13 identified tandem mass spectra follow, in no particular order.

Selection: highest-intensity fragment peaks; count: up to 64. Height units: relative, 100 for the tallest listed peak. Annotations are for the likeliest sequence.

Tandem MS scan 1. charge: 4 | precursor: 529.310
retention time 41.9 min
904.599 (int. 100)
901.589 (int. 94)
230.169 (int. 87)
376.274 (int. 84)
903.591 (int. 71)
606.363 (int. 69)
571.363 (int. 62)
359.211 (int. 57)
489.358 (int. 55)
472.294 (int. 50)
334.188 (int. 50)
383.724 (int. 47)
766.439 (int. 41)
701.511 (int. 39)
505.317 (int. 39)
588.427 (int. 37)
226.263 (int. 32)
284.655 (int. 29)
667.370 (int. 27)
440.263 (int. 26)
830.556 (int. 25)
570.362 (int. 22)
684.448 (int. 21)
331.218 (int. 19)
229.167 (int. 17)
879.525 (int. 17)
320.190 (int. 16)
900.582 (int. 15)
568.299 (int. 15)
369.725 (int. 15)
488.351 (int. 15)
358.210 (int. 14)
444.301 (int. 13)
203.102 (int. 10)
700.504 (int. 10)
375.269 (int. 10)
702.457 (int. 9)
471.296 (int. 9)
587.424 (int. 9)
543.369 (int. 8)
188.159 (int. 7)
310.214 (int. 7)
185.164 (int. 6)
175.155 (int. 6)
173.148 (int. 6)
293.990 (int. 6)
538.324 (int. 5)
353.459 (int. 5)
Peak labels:
376.274	y1
505.317	y2
606.363	y3
568.299	b3
284.655	b3 2+
667.370	b4
334.188	b4 2+
766.439	b5
383.724	b5 2+
879.525	b6
440.263	b6 2+
538.324	b8-H2O 2+
230.169	whole tag
Rank 1: [+229.1629]-HSNVVILTTSNITEK[+229.1629]
Estimated probability: 99%
Modified residues: a TMT 6/10/11-plex tag on the N-terminus and a TMT 6/10/11-plex tag on K15; Formula: C87[13C]8H162N22[15N]2O29; Bond coverage: 7 of 14; From protein: Pachytene checkpoint protein 2 homolog (TRIP13, Q15645)

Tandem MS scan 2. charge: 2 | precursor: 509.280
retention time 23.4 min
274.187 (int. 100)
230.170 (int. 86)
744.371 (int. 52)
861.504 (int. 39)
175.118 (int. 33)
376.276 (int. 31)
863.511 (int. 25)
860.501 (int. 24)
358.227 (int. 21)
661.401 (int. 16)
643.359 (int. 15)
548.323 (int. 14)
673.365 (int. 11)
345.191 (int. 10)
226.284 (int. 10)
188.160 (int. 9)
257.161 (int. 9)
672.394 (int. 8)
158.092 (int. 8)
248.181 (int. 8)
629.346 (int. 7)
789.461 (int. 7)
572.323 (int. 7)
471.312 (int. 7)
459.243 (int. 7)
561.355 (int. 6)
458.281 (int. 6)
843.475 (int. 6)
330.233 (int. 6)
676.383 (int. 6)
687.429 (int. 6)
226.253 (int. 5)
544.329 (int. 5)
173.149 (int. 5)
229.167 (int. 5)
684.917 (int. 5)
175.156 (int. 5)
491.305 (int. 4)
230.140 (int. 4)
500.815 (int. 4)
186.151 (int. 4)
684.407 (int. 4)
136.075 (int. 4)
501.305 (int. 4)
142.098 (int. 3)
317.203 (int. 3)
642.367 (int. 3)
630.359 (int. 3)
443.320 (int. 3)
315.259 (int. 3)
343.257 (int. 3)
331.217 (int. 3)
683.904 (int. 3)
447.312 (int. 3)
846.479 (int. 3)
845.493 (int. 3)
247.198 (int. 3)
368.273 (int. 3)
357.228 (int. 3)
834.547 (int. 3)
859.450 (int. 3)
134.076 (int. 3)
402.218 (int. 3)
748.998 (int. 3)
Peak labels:
175.118	y1
274.187	y2
673.365	y7
402.218	b2
459.243	b3
572.323	b4
629.346	b5
744.371	b6
158.092	y1-NH3
257.161	y2-NH3
317.203	a1
544.329	a4
230.170	whole tag
Rank 1: [+229.1629]-DGGLGDVR
Estimated probability: 99%
Modified residues: a TMT 6/10/11-plex tag on the N-terminus; Formula: C39[13C]4H73N12[15N]O15; Bond coverage: 7 of 7; From protein: Enhancer of polycomb homolog 1 (EPC1, Q9H2F5)

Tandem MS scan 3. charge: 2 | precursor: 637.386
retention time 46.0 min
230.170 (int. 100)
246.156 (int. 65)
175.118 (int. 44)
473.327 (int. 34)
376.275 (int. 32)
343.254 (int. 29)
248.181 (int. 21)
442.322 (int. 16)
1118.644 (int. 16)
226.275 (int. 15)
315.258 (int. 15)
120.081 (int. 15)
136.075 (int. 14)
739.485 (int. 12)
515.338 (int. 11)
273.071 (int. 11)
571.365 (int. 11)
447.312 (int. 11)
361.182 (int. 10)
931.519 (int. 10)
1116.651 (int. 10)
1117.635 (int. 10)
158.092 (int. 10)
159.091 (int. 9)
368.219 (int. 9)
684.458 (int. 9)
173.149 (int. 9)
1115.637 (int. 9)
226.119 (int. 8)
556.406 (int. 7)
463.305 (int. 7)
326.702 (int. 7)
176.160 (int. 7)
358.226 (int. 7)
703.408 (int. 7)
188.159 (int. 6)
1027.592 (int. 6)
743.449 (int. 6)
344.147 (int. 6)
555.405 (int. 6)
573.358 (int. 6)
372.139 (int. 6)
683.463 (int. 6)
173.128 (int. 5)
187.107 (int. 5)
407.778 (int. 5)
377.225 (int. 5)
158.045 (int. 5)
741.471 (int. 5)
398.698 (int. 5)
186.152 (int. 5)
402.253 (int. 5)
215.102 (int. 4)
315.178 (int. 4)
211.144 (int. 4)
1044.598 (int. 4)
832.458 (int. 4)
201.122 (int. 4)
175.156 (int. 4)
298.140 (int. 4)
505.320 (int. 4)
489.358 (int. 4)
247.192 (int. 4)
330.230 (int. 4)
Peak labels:
175.118	y1
703.408	y7
832.458	y8
931.519	y9
343.254	b1
442.322	b2
571.365	b3
741.471	b5
158.092	y1-NH3
315.258	a1
230.170	whole tag
Rank 1: [+229.1629]-LVELGTGSLR
Estimated probability: 99%
Modified residues: a TMT 6/10/11-plex tag on the N-terminus; Formula: C53[13C]4H101N14[15N]O17; Bond coverage: 5 of 9; From protein: Leucine-rich repeat and fibronectin type-III domain-containing protein 4 (LRFN4, Q6PJG9)

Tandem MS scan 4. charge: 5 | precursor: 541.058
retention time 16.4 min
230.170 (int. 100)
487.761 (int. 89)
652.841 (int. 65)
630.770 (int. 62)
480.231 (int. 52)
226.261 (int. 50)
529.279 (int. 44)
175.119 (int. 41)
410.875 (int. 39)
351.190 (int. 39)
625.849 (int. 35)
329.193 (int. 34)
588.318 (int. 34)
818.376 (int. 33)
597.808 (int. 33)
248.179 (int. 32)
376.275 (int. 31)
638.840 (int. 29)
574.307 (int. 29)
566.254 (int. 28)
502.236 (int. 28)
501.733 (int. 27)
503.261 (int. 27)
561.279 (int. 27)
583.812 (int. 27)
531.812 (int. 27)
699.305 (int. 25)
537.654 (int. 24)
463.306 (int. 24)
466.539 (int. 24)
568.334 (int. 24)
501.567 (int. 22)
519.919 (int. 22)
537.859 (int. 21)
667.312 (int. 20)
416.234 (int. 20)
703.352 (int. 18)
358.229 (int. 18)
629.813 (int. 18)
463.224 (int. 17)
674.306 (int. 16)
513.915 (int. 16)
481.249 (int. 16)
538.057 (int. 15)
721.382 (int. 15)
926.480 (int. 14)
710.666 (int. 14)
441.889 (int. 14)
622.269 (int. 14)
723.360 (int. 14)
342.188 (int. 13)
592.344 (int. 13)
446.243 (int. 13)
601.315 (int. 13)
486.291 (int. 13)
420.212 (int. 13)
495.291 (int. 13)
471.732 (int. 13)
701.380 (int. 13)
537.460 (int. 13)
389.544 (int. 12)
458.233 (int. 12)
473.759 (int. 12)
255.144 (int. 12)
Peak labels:
175.119	y1
329.193	y3
458.233	y4
674.306	y6
501.733	y9 2+
566.254	y10 2+
630.770	y11 2+
699.305	y12 2+
466.539	y12 3+
416.234	b2
503.261	b3
574.307	b4
703.352	b5
818.376	b6
588.318	b7 2+
652.841	b8 2+
481.249	b9 3+
255.144	y2-NH3
622.269	y11-NH3 2+
537.460	p-H2O 5+
537.654	p-NH3 5+
230.170	whole tag
502.236	y9 2+ isotope
537.859	p-NH3 5+ isotope
538.057	p-NH3 5+ 2nd isotope
Rank 1: [+229.1629]-GESAEDK[+229.1629]EHEEGRDSEEGPR
Estimated probability: 99%
Modified residues: a TMT 6/10/11-plex tag on the N-terminus and a TMT 6/10/11-plex tag on K7; Formula: C103[13C]8H175N31[15N]2O45; Bond coverage: 14 of 19; From protein: Hepatoma-derived growth factor-related protein 2 (HDGFL2, Q7Z4V5)

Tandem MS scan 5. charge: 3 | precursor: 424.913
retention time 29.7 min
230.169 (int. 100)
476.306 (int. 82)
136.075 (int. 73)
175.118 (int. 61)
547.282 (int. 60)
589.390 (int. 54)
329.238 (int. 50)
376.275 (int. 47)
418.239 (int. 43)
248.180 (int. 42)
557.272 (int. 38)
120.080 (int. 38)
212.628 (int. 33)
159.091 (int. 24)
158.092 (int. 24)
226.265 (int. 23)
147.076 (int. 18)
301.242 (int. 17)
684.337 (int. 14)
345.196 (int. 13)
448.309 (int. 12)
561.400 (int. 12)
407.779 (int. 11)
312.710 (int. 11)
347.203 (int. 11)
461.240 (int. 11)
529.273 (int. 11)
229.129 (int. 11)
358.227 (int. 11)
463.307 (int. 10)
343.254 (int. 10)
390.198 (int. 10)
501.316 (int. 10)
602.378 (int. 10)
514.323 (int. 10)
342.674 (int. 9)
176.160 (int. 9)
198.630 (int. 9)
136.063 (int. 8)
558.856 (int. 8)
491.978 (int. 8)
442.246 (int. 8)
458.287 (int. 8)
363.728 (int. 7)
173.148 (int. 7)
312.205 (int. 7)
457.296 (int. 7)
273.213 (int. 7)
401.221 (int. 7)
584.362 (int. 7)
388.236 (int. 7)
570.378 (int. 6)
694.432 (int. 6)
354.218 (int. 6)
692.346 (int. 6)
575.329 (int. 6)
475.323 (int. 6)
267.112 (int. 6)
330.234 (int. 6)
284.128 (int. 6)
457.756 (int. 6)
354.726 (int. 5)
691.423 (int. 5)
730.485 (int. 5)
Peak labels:
175.118	y1
347.203	y3
418.239	y4
547.282	y5
684.337	y6
342.674	y6 2+
329.238	b1
476.306	b2
589.390	b3
363.728	b4 2+
158.092	y1-NH3
229.129	y2-NH3
529.273	y5-H2O
354.726	b4-H2O 2+
301.242	a1
448.309	a2
561.400	a3
120.080	imm. F
230.169	whole tag
Rank 1: [+229.1629]-VFLHEATAR
Estimated probability: 99%
Modified residues: a TMT 6/10/11-plex tag on the N-terminus; Formula: C55[13C]4H94N15[15N]O15; Bond coverage: 7 of 8; From protein: Sterol regulatory element-binding protein 1 (SREBF1, P36956)

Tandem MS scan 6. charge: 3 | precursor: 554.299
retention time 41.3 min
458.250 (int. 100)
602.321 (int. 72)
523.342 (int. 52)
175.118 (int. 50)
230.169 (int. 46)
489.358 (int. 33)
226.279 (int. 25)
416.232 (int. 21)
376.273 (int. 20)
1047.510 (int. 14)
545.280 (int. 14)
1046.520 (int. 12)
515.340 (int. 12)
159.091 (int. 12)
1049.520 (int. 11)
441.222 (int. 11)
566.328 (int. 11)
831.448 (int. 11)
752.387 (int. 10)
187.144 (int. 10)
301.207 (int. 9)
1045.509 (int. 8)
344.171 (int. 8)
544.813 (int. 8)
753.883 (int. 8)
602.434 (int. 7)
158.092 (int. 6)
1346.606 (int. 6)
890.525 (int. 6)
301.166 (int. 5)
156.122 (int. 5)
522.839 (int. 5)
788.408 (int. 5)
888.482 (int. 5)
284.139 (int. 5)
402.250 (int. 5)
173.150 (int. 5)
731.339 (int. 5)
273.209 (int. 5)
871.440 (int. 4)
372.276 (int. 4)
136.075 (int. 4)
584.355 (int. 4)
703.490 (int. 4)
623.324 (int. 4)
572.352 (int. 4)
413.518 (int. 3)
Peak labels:
175.118	y1
458.250	y3
623.324	y7 2+
301.207	b1
416.232	b2
545.280	b3
544.813	b5 2+
602.321	b6 2+
158.092	y1-NH3
344.171	y2-NH3
441.222	y3-NH3
273.209	a1
284.139	int PW
788.408	int DEWK[+229.1629]
159.091	imm. W
230.169	whole tag
Rank 1: [+229.1629]-ADEWK[+229.1629]DPWR
Estimated probability: 98%
Modified residues: a TMT 6/10/11-plex tag on the N-terminus and a TMT 6/10/11-plex tag on K5; Formula: C71[13C]8H115N17[15N]2O20; Bond coverage: 6 of 8; From protein: Zinc finger CCCH domain-containing protein 18 (ZC3H18, Q86VM9)

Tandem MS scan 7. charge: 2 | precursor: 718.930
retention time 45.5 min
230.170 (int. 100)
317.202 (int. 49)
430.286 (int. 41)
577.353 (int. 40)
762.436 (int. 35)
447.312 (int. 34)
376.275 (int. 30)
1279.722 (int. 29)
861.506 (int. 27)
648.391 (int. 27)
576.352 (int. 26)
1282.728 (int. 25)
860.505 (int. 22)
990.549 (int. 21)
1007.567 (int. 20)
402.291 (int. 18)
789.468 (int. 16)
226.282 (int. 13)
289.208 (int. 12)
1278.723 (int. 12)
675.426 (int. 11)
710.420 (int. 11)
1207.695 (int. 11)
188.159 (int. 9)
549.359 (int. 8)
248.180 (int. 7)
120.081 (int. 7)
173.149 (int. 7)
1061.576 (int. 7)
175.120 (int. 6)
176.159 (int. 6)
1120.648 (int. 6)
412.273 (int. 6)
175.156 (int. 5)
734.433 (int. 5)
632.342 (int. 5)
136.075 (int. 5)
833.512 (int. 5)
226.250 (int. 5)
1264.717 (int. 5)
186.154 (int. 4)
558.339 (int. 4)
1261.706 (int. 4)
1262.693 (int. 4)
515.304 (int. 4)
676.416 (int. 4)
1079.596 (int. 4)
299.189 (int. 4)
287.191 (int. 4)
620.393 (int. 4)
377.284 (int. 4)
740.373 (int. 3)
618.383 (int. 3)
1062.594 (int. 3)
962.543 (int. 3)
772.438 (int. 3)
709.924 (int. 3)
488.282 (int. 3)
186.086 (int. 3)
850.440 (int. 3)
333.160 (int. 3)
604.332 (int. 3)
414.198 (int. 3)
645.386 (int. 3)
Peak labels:
376.275	y1
447.312	y2
576.352	y3
675.426	y4
789.468	y5
860.505	y6
1007.567	y7
1120.648	y8
317.202	b1
430.286	b2
577.353	b3
648.391	b4
762.436	b5
861.506	b6
990.549	b7
1061.576	b8
558.339	y3-H2O
772.438	y5-NH3
412.273	b2-H2O
289.208	a1
402.291	a2
549.359	a3
620.393	a4
734.433	a5
833.512	a6
962.543	a7
709.924	p-H2O 2+
710.420	p-NH3 2+
186.086	int AN
414.198	int ANVE
120.081	imm. F
230.170	whole tag
Rank 1: [+229.1629]-SIFANVEAK[+229.1629]
Estimated probability: 99%
Modified residues: a TMT 6/10/11-plex tag on the N-terminus and a TMT 6/10/11-plex tag on K9; Formula: C60[13C]8H111N13[15N]2O18; Bond coverage: 8 of 8; From protein: WASH complex subunit 4 (WASHC4, Q2M389)

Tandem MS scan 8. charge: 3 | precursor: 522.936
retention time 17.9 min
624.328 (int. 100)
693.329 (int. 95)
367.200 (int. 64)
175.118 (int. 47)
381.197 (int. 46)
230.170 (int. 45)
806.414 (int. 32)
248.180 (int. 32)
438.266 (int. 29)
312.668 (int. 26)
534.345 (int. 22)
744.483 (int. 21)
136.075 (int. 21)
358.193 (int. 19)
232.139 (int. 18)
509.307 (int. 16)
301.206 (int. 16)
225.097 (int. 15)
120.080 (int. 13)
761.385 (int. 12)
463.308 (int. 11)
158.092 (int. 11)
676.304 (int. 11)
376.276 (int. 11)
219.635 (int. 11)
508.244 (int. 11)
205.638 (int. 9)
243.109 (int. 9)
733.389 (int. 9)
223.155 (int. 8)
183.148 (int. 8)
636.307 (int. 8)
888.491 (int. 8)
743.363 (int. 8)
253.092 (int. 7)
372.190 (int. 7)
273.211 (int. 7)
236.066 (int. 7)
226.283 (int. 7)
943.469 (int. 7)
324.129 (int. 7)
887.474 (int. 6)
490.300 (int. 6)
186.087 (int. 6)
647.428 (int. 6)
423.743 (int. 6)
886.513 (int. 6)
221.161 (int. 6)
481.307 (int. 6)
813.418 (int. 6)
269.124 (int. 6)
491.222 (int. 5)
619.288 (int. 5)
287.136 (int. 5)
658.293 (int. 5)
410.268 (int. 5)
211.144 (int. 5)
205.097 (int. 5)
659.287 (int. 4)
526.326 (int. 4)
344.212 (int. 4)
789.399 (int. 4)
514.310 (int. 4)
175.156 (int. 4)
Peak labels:
175.118	y1
636.307	y5
693.329	y6
806.414	y7
943.469	y8
301.206	b1
438.266	b2
219.635	b2 2+
509.307	b3
624.328	b4
312.668	b4 2+
761.385	b5
381.197	b5 2+
158.092	y1-NH3
287.136	y2-NH3
491.222	y4-NH3
676.304	y6-NH3
372.190	b5-H2O 2+
273.211	a1
410.268	a2
481.307	a3
733.389	a5
186.087	int GQ
205.097	int GF
225.097	int DH-CO
243.109	int GQG
253.092	int DH
324.129	int HAD
120.080	imm. F
230.170	whole tag
Rank 1: [+229.1629]-AHADHIGQGFER
Estimated probability: 99%
Modified residues: a TMT 6/10/11-plex tag on the N-terminus; Formula: C65[13C]4H104N21[15N]O20; Bond coverage: 8 of 11; From protein: Lysine-specific demethylase RSBN1L (RSBN1L, Q6PCB5)

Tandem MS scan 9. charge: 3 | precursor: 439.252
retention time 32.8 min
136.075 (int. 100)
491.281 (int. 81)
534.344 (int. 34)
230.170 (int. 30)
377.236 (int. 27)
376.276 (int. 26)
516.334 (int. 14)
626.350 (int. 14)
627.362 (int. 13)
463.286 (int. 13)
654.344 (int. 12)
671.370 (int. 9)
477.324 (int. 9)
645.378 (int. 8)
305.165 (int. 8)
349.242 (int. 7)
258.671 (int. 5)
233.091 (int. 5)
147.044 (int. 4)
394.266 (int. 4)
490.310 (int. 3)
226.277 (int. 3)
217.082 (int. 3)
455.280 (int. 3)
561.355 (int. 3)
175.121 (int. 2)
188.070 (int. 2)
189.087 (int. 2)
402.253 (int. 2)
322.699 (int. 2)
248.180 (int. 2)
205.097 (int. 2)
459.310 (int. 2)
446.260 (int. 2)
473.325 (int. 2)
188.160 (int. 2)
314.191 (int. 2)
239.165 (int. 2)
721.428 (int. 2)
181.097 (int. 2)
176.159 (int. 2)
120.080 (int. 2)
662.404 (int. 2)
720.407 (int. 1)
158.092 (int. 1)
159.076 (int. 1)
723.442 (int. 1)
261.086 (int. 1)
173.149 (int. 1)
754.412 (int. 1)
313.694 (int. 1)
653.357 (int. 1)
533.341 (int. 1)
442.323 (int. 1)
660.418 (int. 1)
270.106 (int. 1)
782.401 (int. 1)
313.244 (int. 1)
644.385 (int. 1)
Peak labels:
376.276	y1
477.324	y2
239.165	y2 2+
534.344	y3
662.404	y4
377.236	b1
491.281	b2
654.344	b3
782.401	b4
459.310	y2-H2O
516.334	y3-H2O
258.671	y3-H2O 2+
645.378	y4-NH3
322.699	y4-H2O 2+
349.242	a1
463.286	a2
626.350	a3
754.412	a4
159.076	int GT
120.080	imm. F
136.075	imm. Y
230.170	whole tag
Rank 1: [+229.1629]-FNYQGTK[+229.1629]
Estimated probability: 99%
Modified residues: a TMT 6/10/11-plex tag on the N-terminus and a TMT 6/10/11-plex tag on K7; Formula: C55[13C]8H96N12[15N]2O16; Bond coverage: 6 of 6; From protein: BOS complex subunit NCLN (NCLN, Q969V3)

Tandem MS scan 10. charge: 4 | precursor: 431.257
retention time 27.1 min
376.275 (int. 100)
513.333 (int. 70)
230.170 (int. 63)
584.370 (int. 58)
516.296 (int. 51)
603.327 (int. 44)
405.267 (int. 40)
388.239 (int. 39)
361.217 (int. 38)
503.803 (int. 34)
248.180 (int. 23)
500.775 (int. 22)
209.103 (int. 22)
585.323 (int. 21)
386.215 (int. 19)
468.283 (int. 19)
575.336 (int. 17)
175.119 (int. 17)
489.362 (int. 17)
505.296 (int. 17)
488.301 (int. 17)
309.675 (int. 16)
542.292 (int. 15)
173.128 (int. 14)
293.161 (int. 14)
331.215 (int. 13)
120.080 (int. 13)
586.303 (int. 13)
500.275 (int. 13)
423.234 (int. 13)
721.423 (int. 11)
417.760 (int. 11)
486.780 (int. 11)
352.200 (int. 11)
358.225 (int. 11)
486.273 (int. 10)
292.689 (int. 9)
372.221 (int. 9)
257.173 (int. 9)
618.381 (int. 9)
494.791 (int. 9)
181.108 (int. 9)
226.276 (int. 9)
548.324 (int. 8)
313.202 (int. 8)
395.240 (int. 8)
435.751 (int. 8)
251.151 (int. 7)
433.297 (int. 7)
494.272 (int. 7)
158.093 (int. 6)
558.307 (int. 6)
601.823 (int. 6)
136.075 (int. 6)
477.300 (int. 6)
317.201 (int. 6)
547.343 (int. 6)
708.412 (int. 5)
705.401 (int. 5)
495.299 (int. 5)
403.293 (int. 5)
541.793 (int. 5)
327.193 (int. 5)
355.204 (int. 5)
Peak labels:
376.275	y1
513.333	y2
257.173	y2 2+
584.370	y3
292.689	y3 2+
721.423	y4
361.217	y4 2+
417.760	y5 2+
468.283	y6 2+
503.803	y7 2+
331.215	b1
388.239	b2
516.296	b3
603.327	b4
494.791	y7-H2O 2+
585.323	b4-H2O
586.303	b4-NH3
488.301	a3
575.336	a4
181.108	int HA-CO
209.103	int HA
251.151	int LH
423.234	int ATLH
230.170	whole tag
Rank 1: [+229.1629]-TGQSLATLHAHK[+229.1629]
Estimated probability: 99%
Modified residues: a TMT 6/10/11-plex tag on the N-terminus and a TMT 6/10/11-plex tag on K12; Formula: C70[13C]8H130N20[15N]2O21; Bond coverage: 11 of 11; From protein: pre-mRNA 3' end processing protein WDR33 (WDR33, Q9C0J8)

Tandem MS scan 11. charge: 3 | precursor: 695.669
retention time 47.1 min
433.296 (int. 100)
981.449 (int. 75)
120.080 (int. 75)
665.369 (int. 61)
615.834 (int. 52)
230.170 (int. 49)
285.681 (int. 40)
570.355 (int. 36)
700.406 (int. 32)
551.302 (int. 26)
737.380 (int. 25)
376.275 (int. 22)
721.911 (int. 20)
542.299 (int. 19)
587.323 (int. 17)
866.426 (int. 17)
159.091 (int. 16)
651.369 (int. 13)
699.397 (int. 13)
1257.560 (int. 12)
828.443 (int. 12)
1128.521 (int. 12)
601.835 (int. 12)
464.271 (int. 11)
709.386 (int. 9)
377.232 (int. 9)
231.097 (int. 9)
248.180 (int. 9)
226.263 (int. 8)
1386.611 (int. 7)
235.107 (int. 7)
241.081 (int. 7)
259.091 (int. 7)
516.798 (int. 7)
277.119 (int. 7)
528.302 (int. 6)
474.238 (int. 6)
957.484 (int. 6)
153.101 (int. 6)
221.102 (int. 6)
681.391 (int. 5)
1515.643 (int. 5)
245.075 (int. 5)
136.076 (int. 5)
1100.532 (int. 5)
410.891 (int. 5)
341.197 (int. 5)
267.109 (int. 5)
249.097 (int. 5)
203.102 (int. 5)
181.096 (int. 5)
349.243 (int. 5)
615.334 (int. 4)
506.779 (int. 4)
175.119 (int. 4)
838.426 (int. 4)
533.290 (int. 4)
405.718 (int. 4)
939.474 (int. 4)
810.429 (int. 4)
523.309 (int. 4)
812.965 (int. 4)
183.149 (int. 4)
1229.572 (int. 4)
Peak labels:
376.275	y1
433.296	y2
570.355	y3
285.681	y3 2+
699.397	y4
828.443	y5
957.484	y6
464.271	b2
551.302	b3
737.380	b4
866.426	b5
981.449	b6
1128.521	b7
1257.560	b8
1386.611	b9
1515.643	b10
681.391	y4-H2O
341.197	y4-H2O 2+
810.429	y5-H2O
405.718	y5-H2O 2+
939.474	y6-H2O
533.290	b3-H2O
349.243	a1
523.309	a3
709.386	a4
838.426	a5
1229.572	a8
231.097	int EE-CO
241.081	int EE-H2O
245.075	int ED
249.097	int EH-H2O
259.091	int EE
267.109	int EH
277.119	int FE
120.080	imm. F
159.091	imm. W
230.170	whole tag
Rank 1: [+229.1629]-FSSWEDFEEEHGK[+229.1629]
Estimated probability: 99%
Modified residues: a TMT 6/10/11-plex tag on the N-terminus and a TMT 6/10/11-plex tag on K13; Formula: C89[13C]8H135N19[15N]2O30; Bond coverage: 11 of 12; From protein: Chromodomain-helicase-DNA-binding protein 1 (CHD1, O14646)

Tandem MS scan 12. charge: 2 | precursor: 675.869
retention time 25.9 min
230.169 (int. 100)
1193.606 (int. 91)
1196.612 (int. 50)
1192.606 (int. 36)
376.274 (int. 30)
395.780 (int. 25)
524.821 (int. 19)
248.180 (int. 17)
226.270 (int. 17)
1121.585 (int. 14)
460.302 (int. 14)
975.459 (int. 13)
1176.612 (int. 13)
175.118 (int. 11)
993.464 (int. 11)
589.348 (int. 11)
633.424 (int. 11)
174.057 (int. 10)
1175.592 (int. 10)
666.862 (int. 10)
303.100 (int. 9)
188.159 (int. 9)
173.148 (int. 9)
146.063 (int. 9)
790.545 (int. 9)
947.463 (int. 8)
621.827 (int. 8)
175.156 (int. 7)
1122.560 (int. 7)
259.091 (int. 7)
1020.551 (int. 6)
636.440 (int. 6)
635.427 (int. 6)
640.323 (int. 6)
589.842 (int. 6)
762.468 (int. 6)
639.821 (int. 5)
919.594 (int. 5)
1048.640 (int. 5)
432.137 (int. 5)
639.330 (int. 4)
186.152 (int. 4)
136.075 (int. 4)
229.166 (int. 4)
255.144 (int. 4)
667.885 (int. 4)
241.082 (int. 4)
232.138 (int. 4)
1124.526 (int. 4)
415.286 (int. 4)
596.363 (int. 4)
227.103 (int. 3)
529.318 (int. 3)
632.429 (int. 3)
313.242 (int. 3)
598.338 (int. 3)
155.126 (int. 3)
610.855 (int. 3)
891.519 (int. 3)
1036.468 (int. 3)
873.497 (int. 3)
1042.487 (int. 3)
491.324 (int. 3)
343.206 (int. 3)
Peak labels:
376.274	y1
790.545	y3
919.594	y4
460.302	y4 2+
1048.640	y5
524.821	y5 2+
589.348	y6 2+
174.057	b1
303.100	b2
432.137	b3
975.459	b6
146.063	a1
947.463	a6
666.862	p-H2O 2+
230.169	whole tag
Rank 1: [+42.0106]-MEEEGK[+229.1629]K[+229.1629]
Estimated probability: 98%
Modified residues: acetylation on the N-terminus, a TMT 6/10/11-plex tag on K6 and a TMT 6/10/11-plex tag on K7; Formula: C52[13C]8H101N11[15N]2O19S; Bond coverage: 5 of 6; From protein: Cerebral cavernous malformations 2 protein (CCM2, Q9BSQ5)

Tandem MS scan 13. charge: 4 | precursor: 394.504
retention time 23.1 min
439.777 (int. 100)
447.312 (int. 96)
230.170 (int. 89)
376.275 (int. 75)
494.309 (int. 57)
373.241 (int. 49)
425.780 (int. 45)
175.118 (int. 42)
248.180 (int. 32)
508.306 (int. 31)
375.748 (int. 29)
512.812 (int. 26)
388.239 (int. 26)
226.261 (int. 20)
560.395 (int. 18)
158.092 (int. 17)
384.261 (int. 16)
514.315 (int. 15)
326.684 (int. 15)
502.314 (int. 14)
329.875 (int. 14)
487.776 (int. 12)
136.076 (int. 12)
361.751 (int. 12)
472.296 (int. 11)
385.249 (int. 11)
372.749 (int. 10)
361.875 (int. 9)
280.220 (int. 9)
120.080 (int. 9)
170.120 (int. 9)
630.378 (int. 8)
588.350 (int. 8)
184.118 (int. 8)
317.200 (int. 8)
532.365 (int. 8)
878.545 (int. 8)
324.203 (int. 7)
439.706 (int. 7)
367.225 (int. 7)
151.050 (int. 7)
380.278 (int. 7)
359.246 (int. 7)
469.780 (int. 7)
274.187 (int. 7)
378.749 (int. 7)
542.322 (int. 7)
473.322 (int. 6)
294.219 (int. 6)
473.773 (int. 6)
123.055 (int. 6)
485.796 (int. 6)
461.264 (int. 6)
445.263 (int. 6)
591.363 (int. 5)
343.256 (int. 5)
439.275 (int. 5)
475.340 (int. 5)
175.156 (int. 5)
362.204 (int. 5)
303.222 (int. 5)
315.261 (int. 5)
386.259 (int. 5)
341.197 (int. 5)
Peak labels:
376.275	y1
447.312	y2
560.395	y3
175.118	y4 4+
294.219	b1 2+
375.748	b2 2+
878.545	b3
439.777	b3 2+
508.306	b4 2+
359.246	y1-NH3
591.363	b6-H2O 2+
136.076	imm. Y
230.170	whole tag
Rank 1: [+229.1629]-K[+229.1629]YQHLAK[+229.1629]
Estimated probability: 99%
Modified residues: a TMT 6/10/11-plex tag on the N-terminus, a TMT 6/10/11-plex tag on K1 and a TMT 6/10/11-plex tag on K7; Formula: C65[13C]12H126N15[15N]3O16; Bond coverage: 6 of 6; From protein: Putative monooxygenase p33MONOX (KIAA1191, Q96A73)

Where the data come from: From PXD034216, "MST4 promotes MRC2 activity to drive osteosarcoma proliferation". Sample: Homo sapiens. Recorded for this sample: strain: SaOS-2; material: osteosarcoma cells; tmt mix: MST4 overexpression and empty vector control, three replicates each. Protease: trypsin. The instrument in this experiment was Orbitrap Fusion; ions were fragmented by HCD.